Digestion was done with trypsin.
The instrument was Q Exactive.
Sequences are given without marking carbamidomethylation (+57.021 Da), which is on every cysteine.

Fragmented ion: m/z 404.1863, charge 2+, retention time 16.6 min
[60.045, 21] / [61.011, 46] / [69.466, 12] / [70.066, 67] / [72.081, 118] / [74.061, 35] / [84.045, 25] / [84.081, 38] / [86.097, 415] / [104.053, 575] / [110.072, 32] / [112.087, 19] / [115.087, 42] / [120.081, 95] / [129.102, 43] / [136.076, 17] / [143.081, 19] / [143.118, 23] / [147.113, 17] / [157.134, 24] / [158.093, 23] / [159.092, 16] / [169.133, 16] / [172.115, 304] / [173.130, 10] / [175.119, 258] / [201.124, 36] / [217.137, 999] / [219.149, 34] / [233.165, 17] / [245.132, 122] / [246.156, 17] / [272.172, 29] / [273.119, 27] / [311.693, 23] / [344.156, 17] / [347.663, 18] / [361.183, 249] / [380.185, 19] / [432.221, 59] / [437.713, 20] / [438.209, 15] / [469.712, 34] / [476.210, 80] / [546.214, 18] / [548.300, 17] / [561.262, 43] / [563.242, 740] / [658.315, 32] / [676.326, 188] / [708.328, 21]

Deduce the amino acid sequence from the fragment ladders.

Given a precursor m/z of 404.1863 and a charge of 2+, the neutral mass equals 806.358 Da.

y series (read from the C-terminus; start 19.018, water plus a proton):
y1 175.119: +156.101 = R
y? 361.183: +186.064 = tentatively W, or A + D, or E + G, order unknown
y? 476.210: +115.027 = D
y? 563.242: +87.032 = S
y? 676.326: +113.084 = L/I
Last y -> MH+ (whole peptide): 131.04 = M

That gives MLSD<gap 186.064>R; these steps do not settle the rest. Any L could be I.

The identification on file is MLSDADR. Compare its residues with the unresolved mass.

186.064 Da is AD, whose residues add up to 186.064.
The peptide's calculated mass is 806.359 Da.

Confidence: 0.99
Assigned peaks:
mz,ion
175.12,y1
361.18,y3
476.21,y4
563.24,y5
676.33,y6
245.13,b2
158.09,y1-NH3
273.12,y2-NH3
344.16,y3-NH3
546.21,y5-NH3
658.32,y6-H2O
217.14,a2
173.13,internal LS-CO
201.12,internal LS
60.05,imm(S)
86.10,imm(L/I)
104.05,imm(M)
112.09,imm(R-NH3)